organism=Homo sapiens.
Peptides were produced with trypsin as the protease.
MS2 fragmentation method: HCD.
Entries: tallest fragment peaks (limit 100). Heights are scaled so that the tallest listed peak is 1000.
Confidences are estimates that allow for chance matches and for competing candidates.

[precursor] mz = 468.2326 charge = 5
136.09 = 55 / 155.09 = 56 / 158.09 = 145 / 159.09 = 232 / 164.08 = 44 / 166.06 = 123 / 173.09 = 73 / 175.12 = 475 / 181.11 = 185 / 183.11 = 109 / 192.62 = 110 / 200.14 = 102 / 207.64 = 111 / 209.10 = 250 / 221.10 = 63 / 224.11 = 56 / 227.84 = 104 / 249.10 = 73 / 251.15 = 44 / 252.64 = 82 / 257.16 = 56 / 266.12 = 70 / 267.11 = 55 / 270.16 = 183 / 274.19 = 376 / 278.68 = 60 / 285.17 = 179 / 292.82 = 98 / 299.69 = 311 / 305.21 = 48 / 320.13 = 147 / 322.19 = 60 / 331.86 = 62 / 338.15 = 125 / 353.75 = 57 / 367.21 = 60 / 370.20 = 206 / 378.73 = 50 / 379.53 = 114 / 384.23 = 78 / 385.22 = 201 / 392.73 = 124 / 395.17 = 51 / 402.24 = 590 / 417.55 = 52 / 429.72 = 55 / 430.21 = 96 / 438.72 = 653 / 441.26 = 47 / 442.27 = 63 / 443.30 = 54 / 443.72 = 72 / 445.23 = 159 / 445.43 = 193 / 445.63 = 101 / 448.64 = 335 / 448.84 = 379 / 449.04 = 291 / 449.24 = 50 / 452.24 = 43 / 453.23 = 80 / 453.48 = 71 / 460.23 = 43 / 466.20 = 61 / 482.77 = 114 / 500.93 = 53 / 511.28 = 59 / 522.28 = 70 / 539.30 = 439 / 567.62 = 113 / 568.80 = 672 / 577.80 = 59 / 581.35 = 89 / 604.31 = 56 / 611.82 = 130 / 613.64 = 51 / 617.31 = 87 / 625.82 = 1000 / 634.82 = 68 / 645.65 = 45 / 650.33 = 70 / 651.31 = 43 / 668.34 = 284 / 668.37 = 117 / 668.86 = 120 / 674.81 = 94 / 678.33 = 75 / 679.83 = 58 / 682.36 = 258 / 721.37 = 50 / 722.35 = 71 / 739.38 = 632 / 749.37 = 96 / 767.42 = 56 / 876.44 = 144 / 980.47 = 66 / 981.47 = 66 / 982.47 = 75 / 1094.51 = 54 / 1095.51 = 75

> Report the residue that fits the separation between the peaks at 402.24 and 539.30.
The residue mass of histidine (H) is 137.06, which matches the gap of 137.06.

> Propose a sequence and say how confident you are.
(tmtpro)-HRWPT(ph)GDNIHAEHQVR
How sure: 99%

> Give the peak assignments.
b_8-H3PO4²⁺	625.82
b_7-H3PO4²⁺	568.80
y_7²⁺	438.72
y_6	739.38
y_3	402.24
y_1	175.12
y_4	539.30
precursor-H3PO4⁵⁺ iso1	448.84
y_2	274.19
precursor-H3PO4⁵⁺	448.64
b_2²⁺	299.69
precursor-H3PO4⁵⁺ iso2	449.04
y_5	668.34
b_9-H3PO4²⁺	682.36
int HA	209.10
imm W	159.09
y_6²⁺	370.20
y_3-NH3	385.22
int HA-CO	181.11
y_4²⁺	270.16
int HAE-H2O	320.13
y_1-NH3	158.09
y_7	876.44
int HAE	338.15
b_3²⁺	392.73
b_5-H3PO4²⁺	482.77
y_7³⁺	292.82
y_7-NH3²⁺	430.21
b_8²⁺	674.81
b_2-NH3	581.35
y_3-H2O	384.23
int EH-H2O	249.10
y_6-NH3	722.35
int HQ	266.12
y_5-H2O	650.33
y_4-NH3	522.28
b_1	442.27
int AEHQ	466.20
int IHA	322.19
b_6-H3PO4²⁺	511.28
y_12-H3PO4²⁺	679.83
y_2-NH3	257.16
b_3-NH3	767.42
y_7-H2O²⁺	429.72
int EH	267.11
int EHQ	395.17
y_6-H2O	721.37
precursor-H3PO4⁵⁺ iso3	449.24
cleaved tag	305.21
b_4²⁺	441.26
int IH	251.15
y_5-NH3	651.31

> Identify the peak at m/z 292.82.
The identity of the m/z 292.82 peak is y_7³⁺: the last 7 residues (HAEHQVR), charge 3+.

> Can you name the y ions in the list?
y1, y2, y3, y4, y5, y6 and y7.